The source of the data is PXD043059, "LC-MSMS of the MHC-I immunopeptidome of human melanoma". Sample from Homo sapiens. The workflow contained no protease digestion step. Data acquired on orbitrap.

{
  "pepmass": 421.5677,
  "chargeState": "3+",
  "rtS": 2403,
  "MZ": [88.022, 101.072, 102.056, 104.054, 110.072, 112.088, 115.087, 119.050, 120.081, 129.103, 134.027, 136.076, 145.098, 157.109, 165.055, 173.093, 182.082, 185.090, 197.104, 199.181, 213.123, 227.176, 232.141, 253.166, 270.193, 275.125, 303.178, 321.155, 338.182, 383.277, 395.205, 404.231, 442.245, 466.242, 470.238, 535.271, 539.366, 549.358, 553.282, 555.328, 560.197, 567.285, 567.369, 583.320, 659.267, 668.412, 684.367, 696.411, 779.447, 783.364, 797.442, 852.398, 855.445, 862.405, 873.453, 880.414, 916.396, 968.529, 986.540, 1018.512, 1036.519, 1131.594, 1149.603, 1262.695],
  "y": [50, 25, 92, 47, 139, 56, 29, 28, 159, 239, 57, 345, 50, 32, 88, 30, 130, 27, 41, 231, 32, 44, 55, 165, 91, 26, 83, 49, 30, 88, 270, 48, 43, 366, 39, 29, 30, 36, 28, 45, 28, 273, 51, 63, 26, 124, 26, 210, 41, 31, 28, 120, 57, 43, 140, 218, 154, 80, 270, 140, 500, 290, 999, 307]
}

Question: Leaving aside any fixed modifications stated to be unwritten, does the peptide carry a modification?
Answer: The answer is no.

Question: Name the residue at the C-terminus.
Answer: Tyrosine (Y)

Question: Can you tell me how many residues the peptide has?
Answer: The peptide has 11 residues.

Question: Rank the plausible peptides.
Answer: IIRPSETAGRY, confident

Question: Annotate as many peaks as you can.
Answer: y1 182.08; y2 338.18; y3 395.21; y4 466.24; y5 567.29; y7 783.36; y8 880.41; y9 1036.52; y10 1149.60; b2 227.18; b3 383.28; b5 567.37; b6 696.41; y2-NH3 321.16; y8-H2O 862.41; y9-H2O 1018.51; y10-H2O 1131.59; b5-H2O 549.36; b7-H2O 779.45; a2 199.18; a5 539.37; a6 668.41; precursor 1262.70; TA-CO internal 145.10; TA internal 173.09; PS internal 185.09; IR internal 270.19; RPSE internal 470.24; Imm-E 102.06; Imm-R-NH3 112.09; Imm-Y 136.08

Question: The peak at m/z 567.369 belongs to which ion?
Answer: m/z 567.369, ion b5, the first 5 residues (IIRPS), charge 1+.

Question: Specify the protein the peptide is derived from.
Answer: DNA-directed RNA polymerases I, II, and III subunit RPABC1 (POLR2E, P19388), residues 193 to 203.

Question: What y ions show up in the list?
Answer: y1, y2, y3, y4, y5, y7, y8, y9 and y10.

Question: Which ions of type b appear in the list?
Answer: b2, b3, b5 and b6.